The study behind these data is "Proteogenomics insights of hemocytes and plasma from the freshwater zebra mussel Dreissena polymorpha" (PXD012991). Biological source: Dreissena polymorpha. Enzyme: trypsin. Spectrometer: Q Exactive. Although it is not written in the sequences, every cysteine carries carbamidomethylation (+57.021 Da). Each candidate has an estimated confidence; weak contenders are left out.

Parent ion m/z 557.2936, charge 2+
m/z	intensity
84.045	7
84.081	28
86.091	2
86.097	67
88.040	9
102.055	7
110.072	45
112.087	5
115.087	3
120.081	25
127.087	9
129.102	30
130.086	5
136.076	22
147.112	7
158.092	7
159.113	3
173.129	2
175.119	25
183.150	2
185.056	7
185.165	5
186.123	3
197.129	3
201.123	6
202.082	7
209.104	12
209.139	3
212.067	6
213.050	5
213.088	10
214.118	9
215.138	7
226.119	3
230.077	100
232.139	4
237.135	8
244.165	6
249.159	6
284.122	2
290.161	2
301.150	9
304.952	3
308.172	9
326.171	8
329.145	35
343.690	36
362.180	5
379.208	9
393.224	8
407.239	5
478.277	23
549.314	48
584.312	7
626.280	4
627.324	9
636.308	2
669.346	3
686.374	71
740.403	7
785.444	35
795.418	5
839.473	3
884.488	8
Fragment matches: b2 = 230.077; y6 = 686.374; y5 = 549.314; immonium H = 110.072; y6++ = 343.690; y7 = 785.444; b3 = 329.145; y1 = 175.119; immonium F = 120.081; y4 = 478.277; internal-HA = 209.104; internal-VHA = 308.172; a1 = 88.040; internal-NV = 214.118; y3 = 379.208; a3 = 301.150; internal-VH = 237.135; y7++ = 393.224; a2 = 202.082; y1-NH3 = 158.092; b2-H2O = 212.067; y3-NH3 = 362.180; immonium R-NH3 = 112.087; b2-NH3 = 213.050; internal-VVHA = 407.239; y2 = 232.139; internal-NV-CO = 186.123; internal-VH-CO = 209.139; y6-NH3 = 669.346; b6 = 636.308
Assignment: DNVVHAVFGR (confidence 0.99)
Formula: C49H76N16O14
Precursor mass error: -0.0 ppm
Intensity explained: 65%
Backbone bonds with an ion: 8 of 9
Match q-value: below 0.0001
Protein: Vitellogenin domain-containing protein (DPMN_192633, A0A9D4BFA6)
Protein positions: 1489-1498
Protein's organism: Dreissena polymorpha
Measured neutral mass: 1112.573 Da
Order not fixed by the main ion series: D1-N2